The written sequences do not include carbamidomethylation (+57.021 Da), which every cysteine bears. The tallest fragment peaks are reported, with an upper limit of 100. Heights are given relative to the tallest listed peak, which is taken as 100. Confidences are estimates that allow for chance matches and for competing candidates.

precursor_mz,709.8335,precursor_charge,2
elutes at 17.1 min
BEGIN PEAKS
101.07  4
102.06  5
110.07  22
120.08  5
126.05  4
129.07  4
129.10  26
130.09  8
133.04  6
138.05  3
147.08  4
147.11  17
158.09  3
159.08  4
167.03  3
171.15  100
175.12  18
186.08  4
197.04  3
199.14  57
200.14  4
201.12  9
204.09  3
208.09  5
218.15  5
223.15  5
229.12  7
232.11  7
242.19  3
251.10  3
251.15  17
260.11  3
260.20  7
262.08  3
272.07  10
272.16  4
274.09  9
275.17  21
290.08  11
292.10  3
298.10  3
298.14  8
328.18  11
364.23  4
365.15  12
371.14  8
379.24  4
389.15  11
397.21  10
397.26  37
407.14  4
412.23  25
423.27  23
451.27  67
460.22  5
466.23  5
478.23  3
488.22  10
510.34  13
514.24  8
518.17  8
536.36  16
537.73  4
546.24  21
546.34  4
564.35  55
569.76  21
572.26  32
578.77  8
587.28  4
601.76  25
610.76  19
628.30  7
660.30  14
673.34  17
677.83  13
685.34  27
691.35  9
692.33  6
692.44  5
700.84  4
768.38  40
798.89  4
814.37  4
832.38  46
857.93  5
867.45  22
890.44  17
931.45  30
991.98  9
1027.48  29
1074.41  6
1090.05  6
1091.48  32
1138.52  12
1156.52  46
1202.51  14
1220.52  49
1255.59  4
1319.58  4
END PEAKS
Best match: VVECVM[Oxidation]LCHGAK (99%)
Modifications: oxidation on M6
Elemental formula: C58H99N17O18S3
Calculated mass: 1417.6516 Da
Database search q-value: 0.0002
Protein match: Long-chain-fatty-acid--CoA ligase 1 (ACSL1, P33121)
Residues: 329-340
Precursor neutral mass: 1417.652 Da
Annotated peaks:
a2+ 171.15
b2+ 199.14
y10+ 1220.52
y10-CH4SO+ 1156.52
y7+ 832.38
y7-CH4SO+ 768.38
y5+ 572.26
y9+ 1091.48
y8+ 931.45
y9-CH4SO+ 1027.48
y6+ 685.34
y1-H2O+ 129.10
y10-H2O++ 601.76
y4+ 412.23
immonium H 110.07
y8-CH4SO+ 867.45
y9++ 546.24
y3+ 275.17
y10++ 610.76
y1+ 147.11
y10-H2O+ 1202.51
y11++ 660.30
precursor-CH4SO++ 677.83
VEC internal 389.15
b3+ 328.18
EC internal 290.08
b4+ 488.22
EC-H2O internal 272.07
y2-NH3+ 201.12
y10-CH4SO++ 578.77
y1-NH3+ 130.09
VEC-H2O internal 371.14
y9-CH4SO++ 514.24
y11-CH4SO++ 628.30
VE internal 229.12
CV-CO internal 232.11
immonium C(cam) 133.04
y2+ 218.15
y8++ 466.23
immonium E 102.06
a4+ 460.22
GA-CO internal 101.07
GA internal 129.07
CVM[Oxidation] internal 407.14
y11-CH4SO+ 1255.59
y11+ 1319.58
y2-H2O+ 200.14
y9-NH3++ 537.73
b5+ 587.28
CH internal 298.10
CV internal 260.11
EC-CO internal 262.08

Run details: The sample was sourced from Homo sapiens. Sample details: material: right atrium biopsy; clinical group: mitral valve regurgitation; fraction: 9. The peptides result from digestion with trypsin. These are HCD spectra acquired on Q Exactive.